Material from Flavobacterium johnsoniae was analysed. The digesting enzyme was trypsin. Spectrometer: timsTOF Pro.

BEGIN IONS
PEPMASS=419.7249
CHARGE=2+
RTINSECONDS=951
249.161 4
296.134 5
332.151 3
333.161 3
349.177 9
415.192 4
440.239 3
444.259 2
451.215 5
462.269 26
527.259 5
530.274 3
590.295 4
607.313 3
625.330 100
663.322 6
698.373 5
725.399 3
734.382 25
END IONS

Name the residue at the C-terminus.
It is arginine (R).

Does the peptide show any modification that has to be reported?
None to report.

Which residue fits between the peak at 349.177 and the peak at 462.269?
That is a gap of 113.092, so it matches leucine or isoleucine (L/I) (residue mass 113.084).

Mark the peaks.
y3: 349.177
y4: 462.269
y5: 625.330
y3-NH3: 332.151
y4-H2O: 444.259
y5-H2O: 607.313

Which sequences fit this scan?
NVYLSSR [0.99]

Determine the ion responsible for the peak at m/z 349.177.
For m/z 349.177, the assignment is y3: the last 3 residues (SSR), charge 1+.

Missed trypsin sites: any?
No site was missed.